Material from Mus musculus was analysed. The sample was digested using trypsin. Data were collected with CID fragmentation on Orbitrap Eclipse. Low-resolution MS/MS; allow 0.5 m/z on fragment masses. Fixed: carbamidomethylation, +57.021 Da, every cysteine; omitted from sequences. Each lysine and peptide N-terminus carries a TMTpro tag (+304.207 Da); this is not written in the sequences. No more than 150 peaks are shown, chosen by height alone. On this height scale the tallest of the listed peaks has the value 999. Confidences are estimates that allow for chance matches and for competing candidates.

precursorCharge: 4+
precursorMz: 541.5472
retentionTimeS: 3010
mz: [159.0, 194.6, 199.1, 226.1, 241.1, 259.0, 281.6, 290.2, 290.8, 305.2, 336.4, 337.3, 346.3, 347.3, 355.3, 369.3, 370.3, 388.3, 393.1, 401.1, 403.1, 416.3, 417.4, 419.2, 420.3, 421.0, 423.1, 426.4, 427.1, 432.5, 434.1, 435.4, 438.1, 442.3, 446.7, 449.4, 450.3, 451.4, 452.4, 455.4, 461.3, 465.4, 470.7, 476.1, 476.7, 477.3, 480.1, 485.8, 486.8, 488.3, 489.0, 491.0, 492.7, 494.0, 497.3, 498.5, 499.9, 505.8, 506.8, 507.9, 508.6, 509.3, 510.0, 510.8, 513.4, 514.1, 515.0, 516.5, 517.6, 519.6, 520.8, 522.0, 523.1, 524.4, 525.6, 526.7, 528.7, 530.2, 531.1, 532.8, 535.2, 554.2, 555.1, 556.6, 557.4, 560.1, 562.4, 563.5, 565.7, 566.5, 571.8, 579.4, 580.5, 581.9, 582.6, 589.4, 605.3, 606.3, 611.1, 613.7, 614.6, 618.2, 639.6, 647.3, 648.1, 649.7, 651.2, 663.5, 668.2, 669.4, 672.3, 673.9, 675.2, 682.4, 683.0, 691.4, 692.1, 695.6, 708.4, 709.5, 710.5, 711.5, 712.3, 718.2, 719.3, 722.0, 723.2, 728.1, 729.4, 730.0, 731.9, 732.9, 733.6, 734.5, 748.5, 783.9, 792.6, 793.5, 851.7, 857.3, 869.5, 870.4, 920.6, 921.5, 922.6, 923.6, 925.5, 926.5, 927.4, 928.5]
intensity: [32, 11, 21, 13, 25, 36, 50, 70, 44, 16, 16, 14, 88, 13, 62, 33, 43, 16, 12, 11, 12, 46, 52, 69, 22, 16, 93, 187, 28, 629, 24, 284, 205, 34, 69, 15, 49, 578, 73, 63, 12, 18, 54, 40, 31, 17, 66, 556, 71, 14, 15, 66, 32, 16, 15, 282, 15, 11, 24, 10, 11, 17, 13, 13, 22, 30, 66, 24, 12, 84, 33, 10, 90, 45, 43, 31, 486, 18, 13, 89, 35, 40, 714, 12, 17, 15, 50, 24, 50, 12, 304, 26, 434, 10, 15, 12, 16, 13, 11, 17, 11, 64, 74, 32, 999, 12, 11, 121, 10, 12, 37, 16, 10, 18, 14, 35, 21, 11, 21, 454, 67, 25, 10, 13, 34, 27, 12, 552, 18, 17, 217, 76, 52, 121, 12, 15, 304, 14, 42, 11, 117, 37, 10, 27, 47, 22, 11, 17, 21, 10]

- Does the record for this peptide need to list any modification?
  No, none.

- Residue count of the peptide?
  Number of residues: 9.

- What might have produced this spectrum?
  KENQWCEEK [99%]

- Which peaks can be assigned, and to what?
  451.4 → y1
580.5 → y2
709.5 → y3
869.5 → y4
435.4 → y4²⁺
528.7 → y5²⁺
555.1 → b4²⁺
648.1 → b5²⁺
728.1 → b6²⁺
792.6 → b7²⁺
426.4 → y4-H2O²⁺
519.6 → y5-H2O²⁺ or y5-NH3²⁺
452.4 → y1 iso1
710.5 → y3 iso1
870.4 → y4 iso1